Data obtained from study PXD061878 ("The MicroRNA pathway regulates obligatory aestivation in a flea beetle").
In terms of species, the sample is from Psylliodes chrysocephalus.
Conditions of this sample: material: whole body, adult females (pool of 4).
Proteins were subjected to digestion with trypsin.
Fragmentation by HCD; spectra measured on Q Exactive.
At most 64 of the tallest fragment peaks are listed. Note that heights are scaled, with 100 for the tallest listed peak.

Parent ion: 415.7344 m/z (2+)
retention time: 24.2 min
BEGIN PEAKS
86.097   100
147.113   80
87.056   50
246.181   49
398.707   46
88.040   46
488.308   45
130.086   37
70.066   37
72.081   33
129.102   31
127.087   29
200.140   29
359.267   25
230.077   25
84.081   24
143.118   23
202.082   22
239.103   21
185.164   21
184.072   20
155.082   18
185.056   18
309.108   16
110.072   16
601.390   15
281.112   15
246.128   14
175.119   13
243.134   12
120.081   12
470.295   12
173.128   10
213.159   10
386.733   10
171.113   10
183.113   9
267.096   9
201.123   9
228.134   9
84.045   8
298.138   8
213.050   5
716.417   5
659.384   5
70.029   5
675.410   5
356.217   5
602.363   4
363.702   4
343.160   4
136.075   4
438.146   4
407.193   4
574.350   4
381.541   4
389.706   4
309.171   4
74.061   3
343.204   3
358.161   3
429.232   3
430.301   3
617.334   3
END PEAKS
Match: NDLEIVK [firm]
PTMs: none; Calculated mass: 829.4545 Da; Precursor error: -0.3 ppm; Explained intensity: 59%; Backbone bonds with an ion: 6 of 6; Species: Psylliodes chrysocephalus; Neutral mass: 829.454 Da; Stretches of unproven order: none
Ion assignments: 86.097 = imm(L/I) | 147.113 = y1 | 87.056 = a1 | 246.181 = y2 | 88.040 = imm(D) | 488.308 = y4 | 130.086 = y1-NH3 | 72.081 = imm(V) | 129.102 = y1-H2O | 359.267 = y3 | 230.077 = b2 | 84.081 = imm(K-NH3) | 202.082 = a2 | 185.164 = internal IV-CO | 601.390 = y5 | 243.134 = internal LE | 470.295 = y4-H2O | 213.159 = internal IV | 84.045 = imm(E-H2O) | 213.050 = b2-NH3 | 716.417 = y6 | 356.217 = internal LEI | 343.160 = b3 | 358.161 = internal DLE